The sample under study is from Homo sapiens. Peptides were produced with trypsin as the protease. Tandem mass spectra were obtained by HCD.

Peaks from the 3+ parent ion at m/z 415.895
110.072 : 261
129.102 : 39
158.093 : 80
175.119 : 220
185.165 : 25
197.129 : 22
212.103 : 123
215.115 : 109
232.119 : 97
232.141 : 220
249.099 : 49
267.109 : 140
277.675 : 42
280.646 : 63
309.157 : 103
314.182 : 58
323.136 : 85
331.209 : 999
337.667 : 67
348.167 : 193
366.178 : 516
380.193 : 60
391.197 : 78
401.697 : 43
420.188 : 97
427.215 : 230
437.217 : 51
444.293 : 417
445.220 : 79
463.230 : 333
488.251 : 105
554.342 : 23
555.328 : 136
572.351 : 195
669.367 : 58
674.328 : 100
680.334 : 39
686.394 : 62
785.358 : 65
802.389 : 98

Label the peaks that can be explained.
y1 at 175.119, y2 at 232.141, y3 at 331.209, y4 at 444.293, y5 at 572.351, y6 at 686.394, b2 at 267.109, b3 at 366.178, b4 at 463.230, b4 2+ at 232.119, b5 2+ at 280.646, b6 at 674.328, b6 2+ at 337.667, b7 at 802.389, b7 2+ at 401.697, y1-NH3 at 158.093, y2-NH3 at 215.115, y3-NH3 at 314.182, y5-NH3 at 555.328, y6-NH3 at 669.367, b2-H2O at 249.099, b3-H2O at 348.167, b4-H2O at 445.220, b7-NH3 at 785.358, int VP at 197.129, int PN at 212.103, int PPN at 309.157, int PPNQ at 437.217, immonium H at 110.072

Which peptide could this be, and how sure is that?
HEVPPNQIVGR (secure, 99%)